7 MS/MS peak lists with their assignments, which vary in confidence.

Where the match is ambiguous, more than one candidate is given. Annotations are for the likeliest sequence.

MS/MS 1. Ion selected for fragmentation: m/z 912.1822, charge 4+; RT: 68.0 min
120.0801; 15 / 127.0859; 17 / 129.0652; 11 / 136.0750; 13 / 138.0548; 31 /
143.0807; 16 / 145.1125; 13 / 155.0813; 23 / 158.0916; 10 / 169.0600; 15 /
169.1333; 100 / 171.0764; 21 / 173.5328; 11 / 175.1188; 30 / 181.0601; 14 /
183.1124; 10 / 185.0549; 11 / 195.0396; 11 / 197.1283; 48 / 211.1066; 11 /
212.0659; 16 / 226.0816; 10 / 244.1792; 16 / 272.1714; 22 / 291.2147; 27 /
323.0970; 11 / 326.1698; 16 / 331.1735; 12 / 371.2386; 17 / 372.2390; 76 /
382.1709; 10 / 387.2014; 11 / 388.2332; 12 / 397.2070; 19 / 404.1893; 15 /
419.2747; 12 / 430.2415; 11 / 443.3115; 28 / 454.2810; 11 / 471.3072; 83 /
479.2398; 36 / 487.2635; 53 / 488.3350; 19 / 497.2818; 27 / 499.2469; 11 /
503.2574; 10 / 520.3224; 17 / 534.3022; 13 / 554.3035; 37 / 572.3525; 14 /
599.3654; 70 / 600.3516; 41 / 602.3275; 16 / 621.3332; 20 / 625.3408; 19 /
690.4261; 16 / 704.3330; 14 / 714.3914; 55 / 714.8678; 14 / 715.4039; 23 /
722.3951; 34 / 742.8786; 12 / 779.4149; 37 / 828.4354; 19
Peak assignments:
  175.1188 y(1)
  272.1714 y(2)
  371.2386 y(3)
  534.3022 y(4)
  621.3332 y(5)
  244.1792 b(1)
  372.2390 b(2)
  471.3072 b(3)
  599.3654 b(4)
  714.3914 b(5)
  828.4354 b(6)
  158.0916 y(1)-17
  454.2810 b(3)-17
  443.3115 a(3)
  326.1698 int(PVE)
  397.2070 int(PVEA)
  503.2574 int(K[+144.1021]DN[+0.9840])
  602.3275 int(VK[+144.1021]DN[+0.9840])
  136.0750 Imm-Y
Assignment: [+144.1021]-VQVQDNEGC[+57.0215]PVEALVK[+144.1021]DN[+0.9840]GNGTYSC[+57.0215]SYVPR isolated at M+1, 55% or [+144.1021]-VQVQDNEGC[+57.0215]PVEALVK[+144.1021]DNGN[+0.9840]GTYSC[+57.0215]SYVPR isolated at M+1, 30%
Source protein: Filamin-A (FLNA, P21333)

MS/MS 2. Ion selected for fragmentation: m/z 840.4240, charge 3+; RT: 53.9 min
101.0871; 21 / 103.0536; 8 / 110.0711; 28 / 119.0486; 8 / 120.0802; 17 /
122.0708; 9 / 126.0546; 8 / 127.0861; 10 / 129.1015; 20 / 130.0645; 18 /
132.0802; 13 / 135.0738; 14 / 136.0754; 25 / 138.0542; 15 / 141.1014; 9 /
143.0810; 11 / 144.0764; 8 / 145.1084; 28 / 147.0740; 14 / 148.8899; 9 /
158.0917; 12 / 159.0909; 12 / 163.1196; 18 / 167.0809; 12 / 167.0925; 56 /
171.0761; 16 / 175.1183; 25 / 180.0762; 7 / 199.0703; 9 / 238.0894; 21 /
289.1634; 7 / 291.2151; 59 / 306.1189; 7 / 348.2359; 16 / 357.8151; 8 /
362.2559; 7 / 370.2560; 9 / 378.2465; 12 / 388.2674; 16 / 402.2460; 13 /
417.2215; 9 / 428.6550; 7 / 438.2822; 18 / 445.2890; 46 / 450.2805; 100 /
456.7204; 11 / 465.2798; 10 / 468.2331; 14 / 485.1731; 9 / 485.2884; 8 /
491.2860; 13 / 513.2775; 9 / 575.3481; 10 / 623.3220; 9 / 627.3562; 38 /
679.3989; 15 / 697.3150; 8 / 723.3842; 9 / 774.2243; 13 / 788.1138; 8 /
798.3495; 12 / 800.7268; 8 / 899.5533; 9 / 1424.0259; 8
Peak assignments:
  175.1183 y(1)
  402.2460 y(3)
  627.3562 y(5)
  899.5533 y(6)
  450.2805 y(6)^2
  623.3220 y(9)^2
  723.3842 y(11)^2
  468.2331 b(2)
  798.3495 b(5)
  158.0917 y(1)-17
  513.2775 y(4)-17
  110.0711 Imm-H
  136.0754 Imm-Y
  145.1084 intact tag
Assignment: [+144.1021]-H[+57.0215]ESENLYSIAC[+57.0215]DK[+144.1021]PQQVR, 30% or [+144.1021]-HE[+57.0215]SENLYSIAC[+57.0215]DK[+144.1021]PQQVR, 10%
These differ only in where the modification sits.

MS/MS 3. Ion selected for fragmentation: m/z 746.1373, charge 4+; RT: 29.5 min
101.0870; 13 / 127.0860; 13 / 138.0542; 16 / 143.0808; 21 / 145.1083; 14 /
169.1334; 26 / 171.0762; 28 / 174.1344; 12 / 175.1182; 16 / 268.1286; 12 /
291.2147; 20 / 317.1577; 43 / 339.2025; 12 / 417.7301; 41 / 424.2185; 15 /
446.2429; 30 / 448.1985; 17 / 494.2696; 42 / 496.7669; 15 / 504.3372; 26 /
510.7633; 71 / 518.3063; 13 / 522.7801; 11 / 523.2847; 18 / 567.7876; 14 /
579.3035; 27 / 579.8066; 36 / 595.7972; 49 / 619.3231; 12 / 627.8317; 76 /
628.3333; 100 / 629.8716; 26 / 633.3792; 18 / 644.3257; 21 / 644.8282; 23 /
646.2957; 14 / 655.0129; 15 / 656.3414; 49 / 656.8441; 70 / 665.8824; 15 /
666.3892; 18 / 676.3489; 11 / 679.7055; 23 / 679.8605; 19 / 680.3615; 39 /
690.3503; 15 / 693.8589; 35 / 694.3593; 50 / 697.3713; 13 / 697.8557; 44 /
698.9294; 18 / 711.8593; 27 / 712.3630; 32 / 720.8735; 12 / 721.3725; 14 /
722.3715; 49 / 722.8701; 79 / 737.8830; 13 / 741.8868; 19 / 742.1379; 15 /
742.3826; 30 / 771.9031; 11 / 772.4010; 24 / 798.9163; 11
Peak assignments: none
Assignment: unassigned

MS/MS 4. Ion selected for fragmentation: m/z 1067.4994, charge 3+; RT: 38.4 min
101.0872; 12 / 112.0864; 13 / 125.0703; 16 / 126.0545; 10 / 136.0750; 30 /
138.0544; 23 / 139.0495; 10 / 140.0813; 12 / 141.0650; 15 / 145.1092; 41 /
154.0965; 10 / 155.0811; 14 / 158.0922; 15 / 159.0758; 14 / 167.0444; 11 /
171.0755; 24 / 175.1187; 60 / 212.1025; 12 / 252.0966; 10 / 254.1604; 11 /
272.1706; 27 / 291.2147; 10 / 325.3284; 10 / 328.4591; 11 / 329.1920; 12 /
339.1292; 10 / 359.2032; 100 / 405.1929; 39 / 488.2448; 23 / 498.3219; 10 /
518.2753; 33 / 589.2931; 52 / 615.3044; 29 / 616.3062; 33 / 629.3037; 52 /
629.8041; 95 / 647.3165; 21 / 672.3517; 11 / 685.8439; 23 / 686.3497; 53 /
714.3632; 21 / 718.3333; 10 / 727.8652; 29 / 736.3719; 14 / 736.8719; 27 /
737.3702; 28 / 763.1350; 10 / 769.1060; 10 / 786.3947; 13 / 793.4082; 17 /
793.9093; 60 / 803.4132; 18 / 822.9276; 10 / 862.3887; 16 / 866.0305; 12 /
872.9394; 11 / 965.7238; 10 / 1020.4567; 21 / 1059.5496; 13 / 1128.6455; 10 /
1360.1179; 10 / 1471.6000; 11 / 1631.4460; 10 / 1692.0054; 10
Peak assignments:
  175.1187 y(1)
  272.1706 y(2)
  359.2032 y(3)
  488.2448 y(4)
  589.2931 y(5)
  718.3333 y(6)
  862.3887 y(8)
  1020.4567 y(10)
  405.1929 b(2)
  518.2753 b(3)
  647.3165 b(4)
  803.4132 b(5)
  629.3037 b(10)^2
  685.8439 b(11)^2
  736.3719 b(12)^2
  158.0922 y(1)-17
  254.1604 y(2)-18
  786.3947 b(5)-17
  141.0650 int(GT-18)
  155.0811 int(PG)
  159.0758 int(GT)
  212.1025 int(PGG)
  112.0864 Imm-R-17
  136.0750 Imm-Y
  145.1092 intact tag
  629.8041 b(10)^2+i
  686.3497 b(11)^2+i
  736.8719 b(12)^2+i
  737.3702 b(12)^2+2i
Assignment: [+144.1021]-MELERPGGNEITRGGSTSYGTGSETESPR isolated at M+1, 55% or [+144.1021]-MELERPGGNEITR[+0.9840]GGSTSYGTGSETESPR, 20%

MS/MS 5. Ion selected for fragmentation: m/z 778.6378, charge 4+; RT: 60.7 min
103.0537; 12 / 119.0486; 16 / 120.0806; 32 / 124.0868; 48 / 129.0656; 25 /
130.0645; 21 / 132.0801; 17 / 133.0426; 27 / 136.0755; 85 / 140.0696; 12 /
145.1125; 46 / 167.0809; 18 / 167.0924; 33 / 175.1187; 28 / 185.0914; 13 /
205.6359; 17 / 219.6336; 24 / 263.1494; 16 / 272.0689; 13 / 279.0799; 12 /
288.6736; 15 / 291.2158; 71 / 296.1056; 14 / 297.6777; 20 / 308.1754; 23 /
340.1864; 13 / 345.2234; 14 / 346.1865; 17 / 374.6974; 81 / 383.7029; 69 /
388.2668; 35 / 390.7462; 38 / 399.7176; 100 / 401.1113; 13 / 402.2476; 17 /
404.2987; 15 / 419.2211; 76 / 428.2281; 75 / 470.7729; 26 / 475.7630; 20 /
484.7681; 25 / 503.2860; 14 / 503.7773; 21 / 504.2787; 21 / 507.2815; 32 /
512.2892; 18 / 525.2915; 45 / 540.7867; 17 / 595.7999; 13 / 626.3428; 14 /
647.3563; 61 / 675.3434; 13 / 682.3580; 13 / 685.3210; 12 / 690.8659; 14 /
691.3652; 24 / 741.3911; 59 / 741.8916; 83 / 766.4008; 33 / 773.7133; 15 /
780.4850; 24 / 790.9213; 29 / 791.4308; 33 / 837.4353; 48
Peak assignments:
  175.1187 y(1)
  345.2234 y(3)
  780.4850 y(5)
  390.7462 y(5)^2
  512.2892 y(7)^2
  626.3428 y(9)^2
  690.8659 y(10)^2
  741.3911 y(11)^2
  790.9213 y(12)^2
  219.6336 b(2)^2
  525.2915 b(3)
  263.1494 b(3)^2
  766.4008 b(6)
  383.7029 b(6)^2
  837.4353 b(7)
  419.2211 b(7)^2
  475.7630 b(8)^2
  503.2860 y(7)-18^2
  503.7773 y(7)-17^2
  682.3580 y(10)-17^2
  507.2815 b(3)-18
  691.3652 b(5)-18
  346.1865 b(5)-18^2
  374.6974 b(6)-18^2
  595.7999 b(10)-18^2
  129.0656 int(GA)
  167.0809 int(SP-18)
  185.0914 int(SP)
  133.0426 Imm-C(cam)
  136.0755 Imm-Y
  504.2787 y(7)-17^2+i
  741.8916 y(11)^2+i
Assignment: [+144.1021]-VH[+57.0215]SPSGALEEC[+57.0215]YVTEIDQDK[+144.1021]YAVR, 75%

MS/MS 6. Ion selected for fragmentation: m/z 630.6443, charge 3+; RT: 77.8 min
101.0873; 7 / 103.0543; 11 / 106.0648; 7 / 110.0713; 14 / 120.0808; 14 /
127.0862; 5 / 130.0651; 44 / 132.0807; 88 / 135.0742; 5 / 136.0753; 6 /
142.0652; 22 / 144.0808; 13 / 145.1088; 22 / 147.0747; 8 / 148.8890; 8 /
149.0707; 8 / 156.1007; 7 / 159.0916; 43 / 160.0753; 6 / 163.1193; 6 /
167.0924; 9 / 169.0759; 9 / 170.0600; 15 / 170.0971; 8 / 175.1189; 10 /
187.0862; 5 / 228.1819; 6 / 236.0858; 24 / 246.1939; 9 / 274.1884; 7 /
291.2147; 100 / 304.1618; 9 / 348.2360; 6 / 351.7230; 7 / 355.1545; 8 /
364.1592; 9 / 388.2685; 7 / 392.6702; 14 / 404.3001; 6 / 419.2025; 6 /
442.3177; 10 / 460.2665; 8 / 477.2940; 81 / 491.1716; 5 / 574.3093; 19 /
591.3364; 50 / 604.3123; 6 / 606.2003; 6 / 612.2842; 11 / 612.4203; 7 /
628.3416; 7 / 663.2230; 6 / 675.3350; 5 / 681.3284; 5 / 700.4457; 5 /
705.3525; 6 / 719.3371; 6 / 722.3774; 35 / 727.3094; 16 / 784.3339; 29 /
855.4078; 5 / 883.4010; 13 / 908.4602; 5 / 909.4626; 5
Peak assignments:
  291.2147 y(1)
  477.2940 y(2)
  591.3364 y(3)
  722.3774 y(4)
  908.4602 y(5)
  170.0971 b(1)^2
  612.2842 b(4)
  727.3094 b(5)
  364.1592 b(5)^2
  784.3339 b(6)
  392.6702 b(6)^2
  883.4010 b(7)
  274.1884 y(1)-17
  460.2665 y(2)-17
  574.3093 y(3)-17
  705.3525 y(4)-17
  355.1545 b(5)-18^2
  855.4078 a(7)
  110.0713 Imm-H
  159.0916 Imm-W
  145.1088 intact tag
  909.4626 y(5)+i
Assignment: [+144.1021]-H[+57.0215]GTDDGVVWMNWK[+144.1021], 60% or [+144.1021]-HGTD[+57.0215]DGVVWMNWK[+144.1021], 10%
These differ only in where the modification sits.

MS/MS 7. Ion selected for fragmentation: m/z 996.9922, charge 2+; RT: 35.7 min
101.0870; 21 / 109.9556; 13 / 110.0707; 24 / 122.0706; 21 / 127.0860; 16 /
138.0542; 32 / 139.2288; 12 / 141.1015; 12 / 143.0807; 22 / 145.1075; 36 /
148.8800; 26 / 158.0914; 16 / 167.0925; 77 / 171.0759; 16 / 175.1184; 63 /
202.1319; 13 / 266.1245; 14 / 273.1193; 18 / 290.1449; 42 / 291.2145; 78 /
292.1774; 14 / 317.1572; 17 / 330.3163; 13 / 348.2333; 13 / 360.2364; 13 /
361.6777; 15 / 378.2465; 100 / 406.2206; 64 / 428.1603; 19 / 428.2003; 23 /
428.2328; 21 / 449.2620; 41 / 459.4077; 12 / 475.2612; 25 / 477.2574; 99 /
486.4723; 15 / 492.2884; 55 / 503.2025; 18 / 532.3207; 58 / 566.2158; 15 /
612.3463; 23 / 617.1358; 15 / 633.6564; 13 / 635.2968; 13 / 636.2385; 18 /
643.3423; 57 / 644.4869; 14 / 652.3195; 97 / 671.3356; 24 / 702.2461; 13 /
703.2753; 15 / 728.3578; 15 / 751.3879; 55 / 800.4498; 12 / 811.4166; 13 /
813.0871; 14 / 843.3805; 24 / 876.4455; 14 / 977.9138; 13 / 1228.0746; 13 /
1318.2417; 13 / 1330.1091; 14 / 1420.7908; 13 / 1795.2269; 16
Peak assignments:
  291.2145 y(1)
  378.2465 y(2)
  492.2884 y(3)
  652.3195 y(4)
  751.3879 y(5)
  292.1774 b(1)
  406.2206 b(2)
  477.2574 b(3)
  671.3356 b(4)
  728.3578 b(5)
  843.3805 b(6)
  360.2364 y(2)-18
  475.2612 y(3)-17
  635.2968 y(4)-17
  449.2620 a(3)
  643.3423 a(4)
  266.1245 int(AH[+57.0215])
  110.0707 Imm-H
  145.1075 intact tag
Assignment: [+144.1021]-FNAH[+57.0215]GDANTIVC[+57.0215]NSK[+144.1021], 75%

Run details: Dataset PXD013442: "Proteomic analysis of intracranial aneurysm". The sample analysed here came from Homo sapiens. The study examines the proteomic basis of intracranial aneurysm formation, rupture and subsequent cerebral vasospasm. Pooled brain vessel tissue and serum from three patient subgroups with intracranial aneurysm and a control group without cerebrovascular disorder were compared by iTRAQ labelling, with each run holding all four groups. Sample details: material: brain vessel tissue; groups in itraq mix: control and three intracranial aneurysm subgroups (pooled). Digestion protease: trypsin. Instrument used: LTQ Orbitrap. Fragmentation used: HCD.